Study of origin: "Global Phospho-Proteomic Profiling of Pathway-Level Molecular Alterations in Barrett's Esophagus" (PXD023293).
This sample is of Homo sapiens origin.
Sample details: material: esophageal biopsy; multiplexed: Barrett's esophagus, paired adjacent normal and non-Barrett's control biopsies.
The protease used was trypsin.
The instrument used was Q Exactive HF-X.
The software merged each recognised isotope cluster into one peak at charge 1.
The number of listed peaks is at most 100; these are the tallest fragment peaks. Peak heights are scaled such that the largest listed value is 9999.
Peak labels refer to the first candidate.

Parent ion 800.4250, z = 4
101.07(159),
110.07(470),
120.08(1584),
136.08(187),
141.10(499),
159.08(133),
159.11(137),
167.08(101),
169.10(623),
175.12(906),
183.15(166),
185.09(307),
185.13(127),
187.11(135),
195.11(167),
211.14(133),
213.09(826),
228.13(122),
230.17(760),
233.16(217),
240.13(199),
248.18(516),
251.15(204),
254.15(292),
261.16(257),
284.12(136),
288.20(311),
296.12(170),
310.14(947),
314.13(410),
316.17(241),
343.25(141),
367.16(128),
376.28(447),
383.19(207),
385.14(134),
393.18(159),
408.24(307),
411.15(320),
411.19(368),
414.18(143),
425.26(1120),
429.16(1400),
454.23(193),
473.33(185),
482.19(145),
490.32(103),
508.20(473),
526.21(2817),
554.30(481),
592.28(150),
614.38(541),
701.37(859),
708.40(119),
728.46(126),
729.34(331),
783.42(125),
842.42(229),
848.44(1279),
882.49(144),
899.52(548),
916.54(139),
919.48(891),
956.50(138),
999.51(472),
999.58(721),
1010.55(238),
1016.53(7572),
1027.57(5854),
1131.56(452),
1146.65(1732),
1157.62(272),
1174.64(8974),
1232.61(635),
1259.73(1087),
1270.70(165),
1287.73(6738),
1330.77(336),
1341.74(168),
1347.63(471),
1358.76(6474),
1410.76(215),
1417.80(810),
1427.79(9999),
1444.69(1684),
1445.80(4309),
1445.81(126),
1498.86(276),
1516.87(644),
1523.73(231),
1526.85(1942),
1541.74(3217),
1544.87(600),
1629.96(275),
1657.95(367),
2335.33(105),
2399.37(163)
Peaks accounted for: 1427.79 = b11-H2O | 1174.64 = b8 | 1016.53 = y8 | 1287.73 = b9 | 1358.76 = b10 | 1027.57 = b7 | 1445.80 = b11 | 1541.74 = y13 | 526.21 = internal PPDTD | 1526.85 = b12-H2O | 1146.65 = a8 | 1444.69 = y12 | 120.08 = imm F | 429.16 = internal PDTD | 848.44 = y6 | 425.26 = y3 | 1259.73 = a9 | 310.14 = internal PPD | 175.12 = y1 | 919.48 = y7 | 701.37 = y5 | 213.09 = internal PD | 1417.80 = a11 | 230.17 = intact tag | 999.58 = a7 | 1516.87 = a12 | 1232.61 = y10 | 169.10 = internal PA | 1544.87 = b12 | 899.52 = b6 | 614.38 = b3 | 141.10 = internal PA-CO | 554.30 = y4 | 999.51 = y8-NH3 | 1347.63 = y11 | 110.07 = imm H | 1131.56 = y9 | 314.13 = internal PDT | 411.19 = internal PPDT | 1657.95 = b13 | 1330.77 = a10 | 729.34 = internal PAFFEH | 288.20 = y2 | 408.24 = y3-NH3 | 185.09 = internal PD-CO | 1629.96 = a13 | 1157.62 = b8-NH3 | 261.16 = internal FL | 316.17 = internal PAF | 1010.55 = b7-NH3 | 1523.73 = y13-H2O | 233.16 = internal FL-CO | 251.15 = internal HL | 296.12 = internal PDT-H2O | 1341.74 = b10-NH3 | 195.11 = internal PP | 183.15 = internal LP-CO | 1270.70 = b9-NH3 | 101.07 = imm Q | 592.28 = internal PAFFE | 882.49 = b6-NH3 | 414.18 = internal FEH | 343.25 = b1 | 159.11 = internal SV-CO | 284.12 = internal DPA | 187.11 = internal SV | 159.08 = internal AS | 211.14 = internal LP | 185.13 = internal LA | 783.42 = b5-NH3 | 228.13 = internal VQ
Possible sequences: {"(+229.16)-LRDADVQFLASVLPPDTDPAFFEHLR": "99%"}
PTMs: a TMT 6/10/11-plex tag on the N-terminus; Formula: C144[13C]4H225N36[15N]O42; Error: -0.1 ppm; Protein match: Nicotinate phosphoribosyltransferase (NAPRT, Q6XQN6); Residues: 72-97; Organism: Homo sapiens